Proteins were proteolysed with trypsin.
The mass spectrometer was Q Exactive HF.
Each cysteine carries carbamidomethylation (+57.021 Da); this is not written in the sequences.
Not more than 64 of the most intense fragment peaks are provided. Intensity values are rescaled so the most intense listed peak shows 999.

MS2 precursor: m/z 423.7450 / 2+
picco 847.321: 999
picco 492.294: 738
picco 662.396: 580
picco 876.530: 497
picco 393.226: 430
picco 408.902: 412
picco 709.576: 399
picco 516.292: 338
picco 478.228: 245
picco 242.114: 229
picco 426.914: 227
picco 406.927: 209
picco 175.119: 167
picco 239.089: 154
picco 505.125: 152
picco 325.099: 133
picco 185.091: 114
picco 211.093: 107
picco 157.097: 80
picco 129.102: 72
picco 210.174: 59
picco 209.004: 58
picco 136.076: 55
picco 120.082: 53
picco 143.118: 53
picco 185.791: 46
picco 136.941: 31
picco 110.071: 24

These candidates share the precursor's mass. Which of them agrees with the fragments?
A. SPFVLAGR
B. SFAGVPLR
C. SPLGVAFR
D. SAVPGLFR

SPLGVAFR, listed as C.

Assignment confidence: strong
Alternative assignments: SPGLVAFR - very weak
Ions assigned under the best match:
120.08,immonium F
157.10,a2
175.12,y1
185.09,b2
393.23,y3
492.29,y4
662.40,y6